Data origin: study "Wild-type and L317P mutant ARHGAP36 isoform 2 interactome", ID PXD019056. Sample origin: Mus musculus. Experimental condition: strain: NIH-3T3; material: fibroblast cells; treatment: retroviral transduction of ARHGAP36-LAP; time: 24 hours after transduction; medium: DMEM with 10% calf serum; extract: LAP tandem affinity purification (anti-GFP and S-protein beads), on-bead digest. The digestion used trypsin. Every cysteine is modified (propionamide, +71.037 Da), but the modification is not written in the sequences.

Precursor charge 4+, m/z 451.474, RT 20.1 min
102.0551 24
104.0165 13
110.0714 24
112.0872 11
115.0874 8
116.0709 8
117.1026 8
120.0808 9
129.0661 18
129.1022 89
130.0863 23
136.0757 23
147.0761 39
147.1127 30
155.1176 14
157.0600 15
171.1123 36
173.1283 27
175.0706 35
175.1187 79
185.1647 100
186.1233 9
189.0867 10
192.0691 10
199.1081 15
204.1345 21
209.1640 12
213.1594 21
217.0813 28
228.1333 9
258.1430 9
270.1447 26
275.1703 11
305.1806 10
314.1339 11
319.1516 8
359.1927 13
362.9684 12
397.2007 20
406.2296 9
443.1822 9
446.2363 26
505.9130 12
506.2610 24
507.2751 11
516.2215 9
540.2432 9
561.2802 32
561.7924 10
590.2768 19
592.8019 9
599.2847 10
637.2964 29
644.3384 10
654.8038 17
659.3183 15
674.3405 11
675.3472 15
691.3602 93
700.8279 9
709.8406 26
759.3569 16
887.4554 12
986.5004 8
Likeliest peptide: SSLPTDESVKDHTTTGK
Confidence: confident
Mods: none; Calculated mass: 1801.8694 Da; Share of listed intensity explained: 36%; Bond coverage: 12 of 16; Protein match: Protein sel-1 homolog 1 (Sel1l, Q9Z2G6); Residues: 38-54; Organism: Mus musculus; Residues whose order the peaks leave open: D6-V9
Peak annotations: Imm-E 102.0551, Imm-H 110.0714, y1-H2O+ 129.1022, y1-NH3+ 130.0863, a2+ 147.0761, y1+ 147.1127, b2-H2O+ 157.0600, b2+ 175.0706, y2-H2O+ 186.1233, y2+ 204.1345, b3-H2O+ 270.1447, y3+ 305.1806, internal PTD 314.1339, y4+ 406.2296, y14+++ 505.9130, y5+ 507.2751, y11-H2O++ 592.8019, y6+ 644.3384, y12++ 659.3183, y13-H2O++ 700.8279, y13++ 709.8406, y7+ 759.3569, y8+ 887.4554